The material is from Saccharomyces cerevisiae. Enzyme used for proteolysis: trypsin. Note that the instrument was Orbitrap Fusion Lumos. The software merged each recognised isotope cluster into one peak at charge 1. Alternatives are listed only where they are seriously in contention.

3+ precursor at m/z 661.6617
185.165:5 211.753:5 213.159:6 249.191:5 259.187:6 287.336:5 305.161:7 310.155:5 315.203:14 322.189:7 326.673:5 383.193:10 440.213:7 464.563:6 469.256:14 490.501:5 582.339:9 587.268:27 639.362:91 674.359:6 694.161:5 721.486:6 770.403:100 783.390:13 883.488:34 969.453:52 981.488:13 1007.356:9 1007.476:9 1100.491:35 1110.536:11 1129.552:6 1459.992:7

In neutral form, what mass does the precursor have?
Neutral mass = 3 × (m/z − 1.00728) = 1981.963 Da.

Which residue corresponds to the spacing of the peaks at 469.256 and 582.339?
Gap of 113.083 observed, consistent with residue mass 113.084 for leucine or isoleucine (L/I).

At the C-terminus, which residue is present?
R (arginine).

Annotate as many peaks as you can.
322.19 y2 +FR, 469.26 y3 +F, 582.34 y4 +L, 639.36 y5 +G, 770.40 y6 +M, 883.49 y7 +L, 1129.55 y9 +DM, 587.27 b6, 783.39 b8 +PV, 969.45 b10 +AD, 1100.49 b11 +M, 305.16 y2-NH3, 440.21 b5-H2O, 383.19 internal PVAD

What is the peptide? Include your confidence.
1) SPSSVEPVADMLMGLFFR | 0.99